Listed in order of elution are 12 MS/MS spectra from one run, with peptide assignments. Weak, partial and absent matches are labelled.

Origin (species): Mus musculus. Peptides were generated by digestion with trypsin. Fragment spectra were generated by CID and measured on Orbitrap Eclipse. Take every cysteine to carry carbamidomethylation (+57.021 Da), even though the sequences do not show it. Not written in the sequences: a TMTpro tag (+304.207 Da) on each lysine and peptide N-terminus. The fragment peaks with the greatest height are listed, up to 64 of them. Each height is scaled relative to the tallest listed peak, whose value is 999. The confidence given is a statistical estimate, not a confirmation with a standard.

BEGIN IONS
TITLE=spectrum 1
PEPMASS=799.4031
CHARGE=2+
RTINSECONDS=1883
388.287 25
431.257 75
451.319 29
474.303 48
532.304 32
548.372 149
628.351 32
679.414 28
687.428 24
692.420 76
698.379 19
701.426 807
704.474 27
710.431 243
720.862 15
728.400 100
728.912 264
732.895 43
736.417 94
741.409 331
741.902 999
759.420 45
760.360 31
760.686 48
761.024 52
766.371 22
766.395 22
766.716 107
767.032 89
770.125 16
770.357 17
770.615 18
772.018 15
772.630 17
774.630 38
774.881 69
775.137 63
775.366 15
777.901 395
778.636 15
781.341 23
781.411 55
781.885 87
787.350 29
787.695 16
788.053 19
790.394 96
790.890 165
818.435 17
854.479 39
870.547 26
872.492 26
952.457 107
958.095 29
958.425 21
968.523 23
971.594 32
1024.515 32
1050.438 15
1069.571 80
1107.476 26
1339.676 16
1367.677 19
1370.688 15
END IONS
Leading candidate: GS[Phospho]PRTS[Phospho]PK (75%); or GS[Phospho]PRT[Phospho]SPK (15%)
Localization is not certain.
Protein: Enhancer of mRNA-decapping protein 4 (Edc4, Q3UJB9)
Location: 918-925
Protein's organism: Mus musculus
Peak labels (first sequence):
| m/z | ion |
|---|---|
| 431.257 | b(2)-H3PO4 |
| 451.319 | y(1) |
| 548.372 | y(2) |
| 790.394 | precursor-H2O^2+ |
| 790.890 | precursor-NH3^2+ |
| 952.457 | b(6)-H3PO4 |
| 971.594 | y(6)-H3PO4 |
| 1050.438 | b(6) |
| 1069.571 | y(6) |

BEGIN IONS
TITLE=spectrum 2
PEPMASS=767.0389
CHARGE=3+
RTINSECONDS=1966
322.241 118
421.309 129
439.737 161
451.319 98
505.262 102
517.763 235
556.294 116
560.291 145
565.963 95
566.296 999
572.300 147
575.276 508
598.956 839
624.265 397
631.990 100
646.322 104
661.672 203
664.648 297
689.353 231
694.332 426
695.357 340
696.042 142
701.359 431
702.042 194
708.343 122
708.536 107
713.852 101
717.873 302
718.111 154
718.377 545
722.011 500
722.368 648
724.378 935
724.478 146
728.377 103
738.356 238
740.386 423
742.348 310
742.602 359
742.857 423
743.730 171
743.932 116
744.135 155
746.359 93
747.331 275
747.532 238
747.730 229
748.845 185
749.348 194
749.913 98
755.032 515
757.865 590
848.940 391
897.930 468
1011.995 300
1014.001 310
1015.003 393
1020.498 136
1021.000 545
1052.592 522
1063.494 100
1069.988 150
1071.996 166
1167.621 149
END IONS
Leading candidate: SENSRS[Phospho]SDKDSQATV (50%); or SENSRSS[Phospho]DKDSQATV (30%); or S[Phospho]ENSRSSDKDSQATV (5%)
Localization is not certain.
Protein: Solute carrier family 23 member 2 (Slc23a2, Q9EPR4)
Location: 634-648
Protein's organism: Mus musculus
Peak labels (first sequence):
| m/z | ion |
|---|---|
| 439.737 | b(5)^2+ |
| 505.262 | y(5) |
| 517.763 | b(7)-H3PO4^2+ |
| 575.276 | b(8)-H3PO4^2+ |
| 624.265 | b(8)^2+ |
| 722.368 | b(4) |
| 740.386 | y(11)-H3PO4^2+ |
| 848.940 | b(10)-H3PO4^2+ |
| 897.930 | b(10)^2+ |
| 1052.592 | y(7) |
| 1167.621 | y(8) |

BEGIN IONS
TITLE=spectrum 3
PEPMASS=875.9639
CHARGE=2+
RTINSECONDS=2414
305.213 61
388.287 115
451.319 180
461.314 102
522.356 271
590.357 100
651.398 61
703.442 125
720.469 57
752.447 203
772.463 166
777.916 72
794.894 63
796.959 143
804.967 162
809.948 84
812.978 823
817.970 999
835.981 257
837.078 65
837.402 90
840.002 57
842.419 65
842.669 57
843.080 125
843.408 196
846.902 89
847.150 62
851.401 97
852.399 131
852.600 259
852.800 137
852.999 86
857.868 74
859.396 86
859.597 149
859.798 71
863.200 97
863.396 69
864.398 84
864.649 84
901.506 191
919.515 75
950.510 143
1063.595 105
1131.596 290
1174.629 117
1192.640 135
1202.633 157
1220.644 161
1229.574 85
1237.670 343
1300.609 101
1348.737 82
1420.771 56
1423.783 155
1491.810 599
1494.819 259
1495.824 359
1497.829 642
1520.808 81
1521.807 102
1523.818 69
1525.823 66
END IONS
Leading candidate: REIS[Phospho]ETEAK (80%); or REISET[Phospho]EAK (20%)
Localization is not certain.
Protein: Transcription factor E3 (Tfe3, Q64092)
Location: 330-338
Protein's organism: Mus musculus
Peak labels (first sequence):
| m/z | ion |
|---|---|
| 305.213 | cleaved tag |
| 451.319 | y(1) |
| 461.314 | b(1) |
| 522.356 | y(2) |
| 590.357 | b(2) |
| 651.398 | y(3) |
| 703.442 | b(3) |
| 752.447 | y(4) |
| 772.463 | b(4)-H3PO4 |
| 901.506 | b(5)-H3PO4 |
| 950.510 | y(6)-H3PO4 |
| 1063.595 | y(7)-H3PO4 |
| 1131.596 | b(7)-H3PO4 |
| 1192.640 | y(8)-H3PO4 |
| 1202.633 | b(8)-H3PO4 |
| 1229.574 | b(7) |
| 1300.609 | b(8) |

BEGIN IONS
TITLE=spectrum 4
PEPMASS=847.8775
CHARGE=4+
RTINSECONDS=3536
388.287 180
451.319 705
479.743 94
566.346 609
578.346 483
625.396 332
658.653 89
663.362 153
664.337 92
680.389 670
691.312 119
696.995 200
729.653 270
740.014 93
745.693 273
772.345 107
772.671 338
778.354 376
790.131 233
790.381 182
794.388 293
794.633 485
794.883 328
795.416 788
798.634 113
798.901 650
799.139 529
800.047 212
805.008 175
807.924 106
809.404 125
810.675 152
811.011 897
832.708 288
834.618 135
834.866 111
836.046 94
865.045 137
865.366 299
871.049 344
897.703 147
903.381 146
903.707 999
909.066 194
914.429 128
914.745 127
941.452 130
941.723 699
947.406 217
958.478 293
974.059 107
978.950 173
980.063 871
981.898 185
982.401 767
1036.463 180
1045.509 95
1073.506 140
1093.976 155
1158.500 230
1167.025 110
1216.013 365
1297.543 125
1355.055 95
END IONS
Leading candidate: KRQIDS[Phospho]S[Phospho]EDEDDEDYDNDK (99%)
Cleavages seen: 11 of 18
Protein: Chromodomain-helicase-DNA-binding protein 1 (Chd1, P40201)
Location: 209-227
Protein's organism: Mus musculus
Peak labels:
| m/z | ion |
|---|---|
| 451.319 | y(1) |
| 479.743 | y(5)^2+ |
| 566.346 | y(2) |
| 625.396 | b(5)^2+ |
| 663.362 | y(3)-NH3 |
| 680.389 | y(3) |
| 691.312 | b(11)^3+ |
| 729.653 | b(12)^3+ |
| 772.671 | b(13)^3+ |
| 795.416 | y(4) |
| 807.924 | b(8)-H3PO4^2+ |
| 811.011 | b(14)^3+ |
| 865.366 | b(15)^3+ |
| 903.707 | b(16)^3+ |
| 914.429 | b(9)^2+ |
| 941.452 | y(5)-NH3 |
| 941.723 | b(17)^3+ |
| 958.478 | y(5) |
| 978.950 | b(10)^2+ |
| 980.063 | b(18)^3+ |
| 1036.463 | b(11)^2+ |
| 1073.506 | y(6) |
| 1093.976 | b(12)^2+ |
| 1158.500 | b(13)^2+ |
| 1167.025 | b(14)-H3PO4^2+ |
| 1216.013 | b(14)^2+ |
| 1297.543 | b(15)^2+ |
| 1355.055 | b(16)^2+ |

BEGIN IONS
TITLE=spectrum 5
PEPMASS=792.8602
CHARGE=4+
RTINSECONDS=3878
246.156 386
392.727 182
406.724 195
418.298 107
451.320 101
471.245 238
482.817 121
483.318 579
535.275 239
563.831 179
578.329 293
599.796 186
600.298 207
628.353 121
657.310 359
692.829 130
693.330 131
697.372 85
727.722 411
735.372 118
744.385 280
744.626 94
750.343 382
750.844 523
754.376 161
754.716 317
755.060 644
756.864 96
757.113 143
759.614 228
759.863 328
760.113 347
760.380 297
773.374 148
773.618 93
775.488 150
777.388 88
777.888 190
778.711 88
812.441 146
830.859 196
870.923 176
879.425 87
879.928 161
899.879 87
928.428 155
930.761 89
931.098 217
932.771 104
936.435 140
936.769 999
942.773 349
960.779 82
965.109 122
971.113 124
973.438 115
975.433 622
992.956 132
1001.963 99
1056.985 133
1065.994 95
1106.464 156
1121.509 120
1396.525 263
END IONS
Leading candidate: LCPHEQEDADCSS[Phospho]ESVKFDAR (65%); or LCPHEQEDADCS[Phospho]SESVKFDAR (30%)
Localization is not certain.
Protein: Macrophage scavenger receptor types I and II (Msr1, P30204)
Location: 11-31
Protein's organism: Mus musculus
Peak labels (first sequence):
| m/z | ion |
|---|---|
| 246.156 | y(2) |
| 406.724 | b(4)^2+ |
| 418.298 | b(1) |
| 471.245 | b(5)^2+ |
| 535.275 | b(6)^2+ |
| 563.831 | y(7)^2+ |
| 578.329 | b(2) |
| 599.796 | b(7)^2+ |
| 600.298 | b(7)^2+ 13C |
| 628.353 | y(8)^2+ |
| 657.310 | b(8)^2+ |
| 692.829 | b(9)^2+ |
| 693.330 | b(9)^2+ 13C |
| 750.343 | b(10)^2+ |
| 750.844 | b(10)^2+ 13C |
| 812.441 | b(4) |
| 879.425 | y(13)-H3PO4^2+ |
| 879.928 | y(13)-H3PO4^2+ 13C |

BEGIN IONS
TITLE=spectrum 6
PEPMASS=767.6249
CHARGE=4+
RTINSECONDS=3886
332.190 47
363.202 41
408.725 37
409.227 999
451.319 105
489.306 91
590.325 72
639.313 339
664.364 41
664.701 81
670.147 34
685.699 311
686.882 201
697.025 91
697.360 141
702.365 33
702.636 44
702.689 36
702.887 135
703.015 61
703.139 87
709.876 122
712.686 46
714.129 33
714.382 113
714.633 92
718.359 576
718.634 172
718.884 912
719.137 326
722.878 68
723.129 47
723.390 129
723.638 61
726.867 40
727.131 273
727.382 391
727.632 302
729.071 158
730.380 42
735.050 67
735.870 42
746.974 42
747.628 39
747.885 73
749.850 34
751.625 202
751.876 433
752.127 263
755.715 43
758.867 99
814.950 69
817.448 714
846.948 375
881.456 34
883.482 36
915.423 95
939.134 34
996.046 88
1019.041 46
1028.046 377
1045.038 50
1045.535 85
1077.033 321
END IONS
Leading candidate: SRDAT[Phospho]PPVS[Phospho]PINM[Oxidation]EDQERIK (90%)
Cleavages seen: 5 of 19
Protein: Transcription factor JunB (Junb, P09450)
Location: 248-267
Protein's organism: Mus musculus
Peak labels:
| m/z | ion |
|---|---|
| 332.190 | b(3)^2+ |
| 409.227 | b(5)-H3PO4^2+ |
| 451.319 | y(1) |
| 489.306 | y(5)^2+ |
| 639.313 | b(9)-H3PO4^2+ |
| 718.359 | y(15)^3+ |
| 751.625 | precursor-CH4SO^4+ |
| 751.876 | precursor-CH4SO^4+ 13C |
| 752.127 | precursor-CH4SO^4+ 13C2 |
| 814.950 | y(11)-CH4SO^2+ |
| 817.448 | b(5)-H3PO4 |
| 846.948 | y(11)^2+ |
| 881.456 | y(12)-H3PO4^2+ |
| 915.423 | b(5) |
| 1028.046 | y(15)-H3PO4^2+ |
| 1045.038 | y(15)-CH4SO^2+ |
| 1045.535 | y(15)-CH4SO^2+ 13C |
| 1077.033 | y(15)^2+ |

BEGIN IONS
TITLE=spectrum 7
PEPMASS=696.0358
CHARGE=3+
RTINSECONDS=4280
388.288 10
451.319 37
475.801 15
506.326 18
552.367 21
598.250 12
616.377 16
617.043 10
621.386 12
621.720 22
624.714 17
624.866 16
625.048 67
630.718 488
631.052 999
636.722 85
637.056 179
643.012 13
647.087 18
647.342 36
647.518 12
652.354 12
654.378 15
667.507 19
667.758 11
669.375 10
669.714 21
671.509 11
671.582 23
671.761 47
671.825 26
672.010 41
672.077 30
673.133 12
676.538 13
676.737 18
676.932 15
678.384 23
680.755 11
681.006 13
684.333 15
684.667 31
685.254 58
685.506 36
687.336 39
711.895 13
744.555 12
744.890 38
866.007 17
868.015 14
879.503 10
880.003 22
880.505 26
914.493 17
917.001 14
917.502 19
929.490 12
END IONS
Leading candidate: RS[Phospho]LS[Phospho]VERLETK (85%); or none of these (15%)
Cleavages seen: 3 of 10
Protein: Tyrosine-protein phosphatase non-receptor type 3 (Ptpn3, A2ALK8)
Location: 356-366
Protein's organism: Mus musculus
Peak labels:
| m/z | ion |
|---|---|
| 451.319 | y(1) |
| 475.801 | y(5)^2+ |
| 552.367 | y(2) |

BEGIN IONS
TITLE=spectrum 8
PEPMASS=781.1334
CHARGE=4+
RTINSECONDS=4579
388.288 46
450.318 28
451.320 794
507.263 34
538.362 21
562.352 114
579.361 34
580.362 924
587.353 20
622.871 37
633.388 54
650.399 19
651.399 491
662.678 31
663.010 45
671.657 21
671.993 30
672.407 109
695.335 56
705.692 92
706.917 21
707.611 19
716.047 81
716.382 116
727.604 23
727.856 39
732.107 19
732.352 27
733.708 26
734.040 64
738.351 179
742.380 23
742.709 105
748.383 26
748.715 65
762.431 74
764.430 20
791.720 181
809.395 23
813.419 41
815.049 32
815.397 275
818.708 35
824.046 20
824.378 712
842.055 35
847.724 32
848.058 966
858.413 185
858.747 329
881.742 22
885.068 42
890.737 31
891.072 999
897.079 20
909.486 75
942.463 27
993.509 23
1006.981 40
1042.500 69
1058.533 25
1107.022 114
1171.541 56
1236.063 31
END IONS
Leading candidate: KRS[Phospho]LAVS[Phospho]DEEEAEEEAEK (99%)
Cleavages seen: 12 of 17
Protein: ATPase MORC2A (Morc2a, Q69ZX6)
Location: 735-752
Protein's organism: Mus musculus
Peak labels:
| m/z | ion |
|---|---|
| 451.320 | y(1) |
| 538.362 | b(4)-H3PO4^2+ |
| 562.352 | y(2)-H2O |
| 580.362 | y(2) |
| 587.353 | b(4)^2+ |
| 622.871 | b(5)^2+ |
| 633.388 | y(3)-H2O |
| 651.399 | y(3) |
| 671.657 | b(11)^3+ |
| 671.993 | b(11)^3+ 13C |
| 672.407 | b(6)^2+ |
| 695.335 | b(12)^3+ |
| 706.917 | b(7)-H3PO4^2+ |
| 738.351 | b(13)^3+ |
| 762.431 | y(4)-H2O |
| 764.430 | b(8)-H3PO4^2+ |
| 813.419 | b(8)^2+ |
| 824.378 | b(15)^3+ |
| 848.058 | b(16)^3+ |
| 891.072 | b(17)^3+ |
| 909.486 | y(5) |
| 942.463 | b(10)^2+ |
| 993.509 | b(12)-H3PO4^2+ |
| 1006.981 | b(11)^2+ |
| 1042.500 | b(12)^2+ |
| 1107.022 | b(13)^2+ |
| 1171.541 | b(14)^2+ |
| 1236.063 | b(15)^2+ |

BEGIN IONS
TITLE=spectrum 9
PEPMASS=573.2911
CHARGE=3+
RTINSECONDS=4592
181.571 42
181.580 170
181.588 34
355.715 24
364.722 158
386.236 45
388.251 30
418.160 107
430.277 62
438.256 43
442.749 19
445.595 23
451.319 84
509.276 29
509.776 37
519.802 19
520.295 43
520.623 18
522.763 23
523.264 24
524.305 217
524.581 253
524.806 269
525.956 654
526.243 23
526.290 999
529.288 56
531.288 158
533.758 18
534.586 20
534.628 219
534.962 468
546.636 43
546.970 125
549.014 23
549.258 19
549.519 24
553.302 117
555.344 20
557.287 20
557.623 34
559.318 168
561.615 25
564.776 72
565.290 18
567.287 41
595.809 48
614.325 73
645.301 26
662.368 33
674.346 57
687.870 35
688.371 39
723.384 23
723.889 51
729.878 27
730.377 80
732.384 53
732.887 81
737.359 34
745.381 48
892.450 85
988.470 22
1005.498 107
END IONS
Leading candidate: RPTS[Phospho]FADELAAR (90%); or RPT[Phospho]SFADELAAR (10%)
Localization is not certain.
Cleavages seen: 5 of 11
Protein: WASH complex subunit 2 (Washc2, Q6PGL7)
Location: 281-292
Protein's organism: Mus musculus
Peak labels (first sequence):
| m/z | ion |
|---|---|
| 364.722 | b(4)-H3PO4^2+ |
| 430.277 | y(4) |
| 438.256 | b(5)-H3PO4^2+ |
| 522.763 | b(6)^2+ |
| 523.264 | b(6)^2+ 13C |
| 531.288 | b(7)-H3PO4^2+ |
| 559.318 | y(5) |
| 567.287 | precursor-H2O^3+ |
| 595.809 | b(8)-H3PO4^2+ |
| 674.346 | y(6) |
| 687.870 | b(10)-H3PO4^2+ |
| 688.371 | b(10)-H3PO4^2+ 13C |
| 723.384 | b(11)-H3PO4^2+ |
| 745.381 | y(7) |
| 892.450 | y(8) |

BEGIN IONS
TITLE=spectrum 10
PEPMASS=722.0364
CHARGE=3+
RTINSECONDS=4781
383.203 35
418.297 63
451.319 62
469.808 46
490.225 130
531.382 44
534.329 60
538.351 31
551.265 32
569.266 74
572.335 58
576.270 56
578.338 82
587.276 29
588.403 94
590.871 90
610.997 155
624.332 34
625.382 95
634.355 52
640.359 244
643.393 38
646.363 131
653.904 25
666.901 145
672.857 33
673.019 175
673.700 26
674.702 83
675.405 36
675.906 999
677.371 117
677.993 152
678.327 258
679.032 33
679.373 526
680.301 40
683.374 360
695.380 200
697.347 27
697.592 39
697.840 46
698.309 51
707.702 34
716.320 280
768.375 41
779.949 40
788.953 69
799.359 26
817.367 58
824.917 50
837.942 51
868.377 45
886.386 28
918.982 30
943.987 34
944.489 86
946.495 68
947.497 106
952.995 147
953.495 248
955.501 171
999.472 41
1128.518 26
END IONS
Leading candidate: LLGPPRELS[Phospho]TPERGEE (90%); or LLGPPRELST[Phospho]PERGEE (10%)
Localization is not certain.
Cleavages seen: 9 of 15
Protein: Testis-expressed protein 264 homolog (Tex264, E9Q137)
Location: 294-309
Protein's organism: Mus musculus
Peak labels (first sequence):
| m/z | ion |
|---|---|
| 383.203 | int PRE |
| 418.297 | b(1) |
| 469.808 | b(6)^2+ |
| 490.225 | y(4) |
| 531.382 | b(2) |
| 534.329 | b(7)^2+ |
| 569.266 | int PERGE |
| 588.403 | b(3) |
| 590.871 | b(8)^2+ |
| 625.382 | b(9)-H3PO4^2+ |
| 675.906 | b(10)-H3PO4^2+ |
| 698.309 | y(6)-H2O |
| 716.320 | y(6) |
| 768.375 | y(14)-H3PO4^2+ |
| 788.953 | b(12)-H3PO4^2+ |
| 799.359 | y(7)-H2O |
| 817.367 | y(7) |
| 824.917 | y(15)-H3PO4^2+ |
| 837.942 | b(12)^2+ |
| 886.386 | y(8)-H3PO4 |
| 999.472 | y(9)-H3PO4 |
| 1128.518 | y(10)-H3PO4 |

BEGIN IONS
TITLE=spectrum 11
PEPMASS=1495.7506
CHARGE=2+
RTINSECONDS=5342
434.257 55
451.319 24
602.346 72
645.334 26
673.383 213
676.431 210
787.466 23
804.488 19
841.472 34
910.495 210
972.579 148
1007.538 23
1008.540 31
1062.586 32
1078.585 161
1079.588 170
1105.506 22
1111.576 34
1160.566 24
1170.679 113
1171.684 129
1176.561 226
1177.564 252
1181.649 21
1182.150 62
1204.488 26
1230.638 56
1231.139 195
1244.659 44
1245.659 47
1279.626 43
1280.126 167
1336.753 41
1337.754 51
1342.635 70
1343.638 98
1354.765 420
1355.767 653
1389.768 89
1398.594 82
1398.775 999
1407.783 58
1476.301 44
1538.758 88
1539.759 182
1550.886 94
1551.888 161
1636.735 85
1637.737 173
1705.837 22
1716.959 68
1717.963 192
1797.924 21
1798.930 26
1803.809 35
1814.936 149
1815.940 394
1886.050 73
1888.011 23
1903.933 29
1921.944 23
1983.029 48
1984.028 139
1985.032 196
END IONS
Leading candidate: EPAAPAS[Phospho]PAPS[Phospho]PVPSPTPAQPQK (99%)
Cleavages seen: 13 of 22
Protein: MAP7 domain-containing protein 1 (Map7d1, A2AJI0)
Location: 538-560
Protein's organism: Mus musculus
Peak labels:
| m/z | ion |
|---|---|
| 434.257 | b(1) |
| 451.319 | y(1) |
| 602.346 | b(3) |
| 673.383 | b(4) |
| 676.431 | y(3) |
| 787.466 | y(4)-NH3 |
| 804.488 | y(4) |
| 841.472 | b(6) |
| 910.495 | b(7)-H3PO4 |
| 972.579 | y(6) |
| 1007.538 | b(8)-H3PO4 |
| 1078.585 | b(9)-H3PO4 |
| 1079.588 | b(9)-H3PO4 13C |
| 1170.679 | y(8) |
| 1171.684 | y(8) 13C |
| 1176.561 | b(9) |
| 1177.564 | b(9) 13C |
| 1336.753 | y(10)-H2O |
| 1337.754 | y(10)-H2O 13C |
| 1342.635 | b(11)-H3PO4 |
| 1343.638 | b(11)-H3PO4 13C |
| 1354.765 | y(10) |
| 1355.767 | y(10) 13C |
| 1538.758 | b(13)-H3PO4 |
| 1550.886 | y(12) |
| 1551.888 | y(12) 13C |
| 1636.735 | b(13) |
| 1716.959 | y(14)-H3PO4 |
| 1797.924 | y(14)-NH3 |
| 1798.930 | y(14)-NH3 13C |
| 1814.936 | y(14) |
| 1983.029 | y(16) |

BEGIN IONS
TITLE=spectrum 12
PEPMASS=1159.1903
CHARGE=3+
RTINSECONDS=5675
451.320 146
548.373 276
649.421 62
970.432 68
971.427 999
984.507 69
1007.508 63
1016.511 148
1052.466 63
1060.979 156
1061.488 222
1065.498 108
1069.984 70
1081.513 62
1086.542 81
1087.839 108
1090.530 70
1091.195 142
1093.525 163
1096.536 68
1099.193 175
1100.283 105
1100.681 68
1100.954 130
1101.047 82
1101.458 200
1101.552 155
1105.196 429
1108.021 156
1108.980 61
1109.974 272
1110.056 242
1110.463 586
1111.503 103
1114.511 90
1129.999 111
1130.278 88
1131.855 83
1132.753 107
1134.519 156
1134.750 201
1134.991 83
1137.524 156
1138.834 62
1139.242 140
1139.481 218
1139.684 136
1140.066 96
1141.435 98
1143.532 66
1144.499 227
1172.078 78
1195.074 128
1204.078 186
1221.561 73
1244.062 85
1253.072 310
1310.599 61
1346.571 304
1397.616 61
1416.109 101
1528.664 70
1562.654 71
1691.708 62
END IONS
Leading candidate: DGESYDPYDFS[Phospho]EAETQM[Oxidation]PQVHTPK (55%); or DGESYDPYDFSEAET[Phospho]QM[Oxidation]PQVHTPK (15%); or DGESYDPYDFSEAETQM[Oxidation]PQVHT[Phospho]PK (15%)
Localization is not certain.
Protein: DNA replication licensing factor MCM3 (Mcm3, P25206)
Location: 698-721
Protein's organism: Mus musculus
Peak labels (first sequence):
| m/z | ion |
|---|---|
| 451.320 | y(1) |
| 548.373 | y(2) |
| 649.421 | y(3) |
| 971.427 | b(6) |
| 1016.511 | y(15)-H3PO4^2+ |
| 1065.498 | y(15)^2+ |
| 1204.078 | y(18)-H3PO4^2+ |
| 1244.062 | y(18)-H2O^2+ |
| 1253.072 | y(18)^2+ |
| 1346.571 | b(9) |
| 1528.664 | y(23)^2+ |
| 1562.654 | b(11)-H3PO4 |
| 1691.708 | b(12)-H3PO4 |